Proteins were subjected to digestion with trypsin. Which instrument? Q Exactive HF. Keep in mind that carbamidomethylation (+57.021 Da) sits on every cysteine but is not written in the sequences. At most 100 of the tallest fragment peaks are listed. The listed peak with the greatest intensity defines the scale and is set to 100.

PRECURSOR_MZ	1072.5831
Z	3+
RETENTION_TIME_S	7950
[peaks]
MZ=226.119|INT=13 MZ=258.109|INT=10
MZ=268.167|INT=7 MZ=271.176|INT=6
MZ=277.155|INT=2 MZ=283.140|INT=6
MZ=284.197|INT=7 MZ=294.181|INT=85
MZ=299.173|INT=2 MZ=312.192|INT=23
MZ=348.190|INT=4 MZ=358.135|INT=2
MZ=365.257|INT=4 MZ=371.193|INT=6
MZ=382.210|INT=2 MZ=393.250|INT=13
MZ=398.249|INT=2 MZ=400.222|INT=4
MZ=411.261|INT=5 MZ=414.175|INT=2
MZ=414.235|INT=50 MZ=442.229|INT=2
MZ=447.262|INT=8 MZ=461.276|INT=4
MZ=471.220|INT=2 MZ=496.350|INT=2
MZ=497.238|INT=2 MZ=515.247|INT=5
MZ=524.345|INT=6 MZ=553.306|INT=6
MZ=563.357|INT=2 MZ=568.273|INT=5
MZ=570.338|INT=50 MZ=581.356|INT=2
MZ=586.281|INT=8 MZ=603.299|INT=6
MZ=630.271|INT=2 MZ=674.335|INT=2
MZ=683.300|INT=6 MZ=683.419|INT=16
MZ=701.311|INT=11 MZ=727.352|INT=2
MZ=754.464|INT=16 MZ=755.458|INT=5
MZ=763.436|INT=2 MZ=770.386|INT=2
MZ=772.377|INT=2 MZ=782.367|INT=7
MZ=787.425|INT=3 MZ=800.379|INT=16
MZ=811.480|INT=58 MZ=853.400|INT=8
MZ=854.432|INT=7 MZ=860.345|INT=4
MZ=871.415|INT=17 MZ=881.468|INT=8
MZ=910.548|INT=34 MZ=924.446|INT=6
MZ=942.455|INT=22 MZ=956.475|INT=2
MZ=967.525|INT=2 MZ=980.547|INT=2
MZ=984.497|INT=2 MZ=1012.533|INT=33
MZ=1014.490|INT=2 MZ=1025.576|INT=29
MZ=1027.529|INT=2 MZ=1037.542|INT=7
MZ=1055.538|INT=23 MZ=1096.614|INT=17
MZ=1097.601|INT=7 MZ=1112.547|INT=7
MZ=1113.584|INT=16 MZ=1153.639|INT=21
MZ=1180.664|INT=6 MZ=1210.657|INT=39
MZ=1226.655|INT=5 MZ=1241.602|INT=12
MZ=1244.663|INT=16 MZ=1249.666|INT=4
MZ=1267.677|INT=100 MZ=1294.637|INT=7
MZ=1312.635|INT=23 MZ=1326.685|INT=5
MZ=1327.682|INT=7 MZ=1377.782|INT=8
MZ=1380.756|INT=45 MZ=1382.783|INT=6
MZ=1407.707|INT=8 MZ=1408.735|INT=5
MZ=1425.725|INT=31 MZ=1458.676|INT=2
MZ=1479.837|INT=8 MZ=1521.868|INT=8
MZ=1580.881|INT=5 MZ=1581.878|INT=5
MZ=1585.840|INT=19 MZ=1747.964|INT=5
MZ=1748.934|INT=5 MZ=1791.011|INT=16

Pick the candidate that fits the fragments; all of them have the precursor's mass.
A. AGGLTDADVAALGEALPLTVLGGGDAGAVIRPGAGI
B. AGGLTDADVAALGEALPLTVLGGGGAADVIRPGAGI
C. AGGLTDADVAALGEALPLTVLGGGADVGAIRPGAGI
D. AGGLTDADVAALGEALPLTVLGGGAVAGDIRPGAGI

Candidate C, AGGLTDADVAALGEALPLTVLGGGADVGAIRPGAGI. Matches (b and y ions) = 26 for A, 25 for B, 28 for C and 26 for D.

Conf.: 0.99
Annotation: 1267.677 is y_15; 294.181 is internal PLT-18; 811.480 is y_9; 414.235 is y_5; 570.338 is y_6; 1380.756 is y_16; 1210.657 is y_14; 910.548 is y_10; 1425.725 is b_16; 1025.576 is y_11; 1312.635 is b_15; 312.192 is internal PLT; 1055.538 is b_12; 942.455 is b_11; 1153.639 is y_13; 1096.614 is y_12; 871.415 is b_10; 754.464 is y_8; 800.379 is b_9; 683.419 is y_7; 1791.011 is y_20; 226.119 is internal PGA; 1241.602 is b_14; 701.311 is b_8; 258.109 is internal GEA; 1479.837 is y_17; 447.262 is y_10-17^2; 1407.707 is b_16-18; 586.281 is b_7; 853.400 is b_10-18; 1112.547 is b_13; 782.367 is b_9-18; 1294.637 is b_15-18; 924.446 is b_11-18; 271.176 is a_4; 524.345 is internal PLTVL; 683.300 is b_8-18; 371.193 is internal ALGE; 553.306 is y_6-17; 283.140 is internal PGAG; 1581.878 is y_18 13C; 568.273 is b_7-18; 411.261 is internal PLTV; 1580.881 is y_18; 515.247 is b_6; 1249.666 is y_15-18; 400.222 is b_5; 497.238 is b_6-18; 277.155 is y_6-17^2; 398.249 is internal GAIR; 299.173 is b_4; 382.210 is b_5-18
Probable second peptide in the scan: GVPGGFDAEADILDTWATSSLTPQLAGGWQR, charge 3, m/z 1072.85; its peaks: 603.299 is y_5; 674.335 is y_6; 787.425 is y_7; 1012.533 is y_9; 1113.584 is y_10; 1458.676 is b_15